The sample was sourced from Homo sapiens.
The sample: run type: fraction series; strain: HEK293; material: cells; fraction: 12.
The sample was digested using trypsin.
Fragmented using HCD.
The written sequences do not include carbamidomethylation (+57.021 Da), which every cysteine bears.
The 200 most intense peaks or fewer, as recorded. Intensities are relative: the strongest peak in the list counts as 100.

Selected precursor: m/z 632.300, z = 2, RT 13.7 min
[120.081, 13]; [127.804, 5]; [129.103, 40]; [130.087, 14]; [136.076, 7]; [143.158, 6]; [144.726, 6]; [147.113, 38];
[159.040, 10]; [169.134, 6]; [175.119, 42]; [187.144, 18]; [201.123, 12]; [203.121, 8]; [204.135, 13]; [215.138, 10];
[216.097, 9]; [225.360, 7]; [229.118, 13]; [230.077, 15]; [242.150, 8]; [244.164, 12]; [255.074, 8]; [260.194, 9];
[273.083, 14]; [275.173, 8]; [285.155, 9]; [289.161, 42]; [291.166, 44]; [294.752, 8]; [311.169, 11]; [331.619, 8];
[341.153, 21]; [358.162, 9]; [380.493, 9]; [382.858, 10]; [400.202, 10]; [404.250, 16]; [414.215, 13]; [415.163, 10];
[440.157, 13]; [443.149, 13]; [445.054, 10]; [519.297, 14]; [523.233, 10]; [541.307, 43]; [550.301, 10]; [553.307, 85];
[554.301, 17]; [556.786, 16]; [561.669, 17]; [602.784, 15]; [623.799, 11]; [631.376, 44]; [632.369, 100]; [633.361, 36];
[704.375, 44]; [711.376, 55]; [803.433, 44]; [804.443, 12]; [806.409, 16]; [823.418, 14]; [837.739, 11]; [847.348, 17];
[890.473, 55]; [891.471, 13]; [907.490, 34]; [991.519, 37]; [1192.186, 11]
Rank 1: [+43.0058]-DNTSVYHISGK, probability 99%
Molecular formula: C53H82N16O20
Monoisotopic mass: 1262.5891 Da
Cleavages seen: 10 of 10
Taxon: Homo sapiens
Order not fixed by the main ion series: none
Ion assignments:
y1-H2O	129.10
y1-NH3	130.09
imm(Y)	136.08
y1	147.11
b1	159.04
y2	204.14
b2-H2O	255.07
b2	273.08
y3	291.17
y4	404.25
internal-YHI	414.22
b4-H2O	443.15
y5	541.31
y6	704.38
y7	803.43
y7 isotope	804.44
y8	890.47
y8 isotope	891.47
y9	991.52